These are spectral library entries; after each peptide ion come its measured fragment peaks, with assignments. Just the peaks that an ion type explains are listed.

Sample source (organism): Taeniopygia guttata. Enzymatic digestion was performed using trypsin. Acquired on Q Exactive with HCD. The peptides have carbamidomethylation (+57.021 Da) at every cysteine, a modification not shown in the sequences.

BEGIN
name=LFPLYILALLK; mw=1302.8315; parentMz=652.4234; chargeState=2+
M/Z       Height    Ion
120.08    1.000     F immonium
129.10    0.174     y1-H2O
130.09    0.094     y1-NH3
136.08    0.187     Y immonium
147.11    0.218     y1
183.15    0.846     int. PL-CO
199.18    0.182     int. IL-CO
211.14    0.499     int. PL
227.18    0.212     int. IL
233.16    0.617     a2
260.20    0.098     y2
261.16    0.152     b2
298.21    0.066     int. ILA
374.21    0.207     int. PLY
444.32    0.108     y4
461.27    0.091     int. YILA
487.29    0.120     int. PLYI
522.35    0.153     y9++
557.40    0.142     y5
600.37    0.069     int. PLYIL
670.48    0.173     y6
833.55    0.546     y7
946.63    0.208     y8
1043.69   0.281     y9
END
Match probability: 0.99

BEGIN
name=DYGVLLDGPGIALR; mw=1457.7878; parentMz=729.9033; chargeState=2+
M/Z       Height    Ion
129.10    0.197     int. GV-CO
136.08    0.108     Y immonium
157.10    0.033     int. GV
175.12    0.229     y1
199.18    0.119     int. LL-CO
213.16    0.029     int. VL
221.09    0.057     int. YG
227.18    0.076     int. LL
229.12    0.026     int. LD
251.10    0.462     a2
270.18    0.090     int. GVL
279.10    0.469     b2
288.20    0.136     y2
320.16    0.065     int. YGV
336.12    1.000     b3
342.20    0.079     int. LLD
359.24    0.119     y3
407.19    0.251     a4
435.19    0.260     b4
520.28    0.029     a5
548.27    0.110     b5
626.40    0.137     y6
683.42    0.838     y7
798.45    0.560     y8
911.53    0.540     y9
1024.61   0.676     y10
1123.68   0.027     y11
END
Match probability: 0.99